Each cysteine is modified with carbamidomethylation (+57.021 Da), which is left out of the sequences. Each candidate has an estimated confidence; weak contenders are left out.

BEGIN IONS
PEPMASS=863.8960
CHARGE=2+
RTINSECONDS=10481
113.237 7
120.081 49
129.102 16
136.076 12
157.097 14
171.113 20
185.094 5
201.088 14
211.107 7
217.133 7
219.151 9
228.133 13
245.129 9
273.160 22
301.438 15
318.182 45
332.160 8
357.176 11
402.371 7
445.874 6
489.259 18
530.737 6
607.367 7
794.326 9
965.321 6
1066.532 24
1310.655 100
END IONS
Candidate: (+43.01)-IAEFTTNLMEEEEK
Probability: 0.40
Not ruled out: anything else 0.60
Observed mass: 1725.777 Da
Peak annotations:
794.326	y6
157.097	b1
228.133	b2
357.176	b3
129.102	a1
120.081	Imm-F

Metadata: The sample was sourced from Sus scrofa domesticus. The protease used was trypsin. Spectra were acquired by HCD fragmentation; the instrument was Q Exactive HF.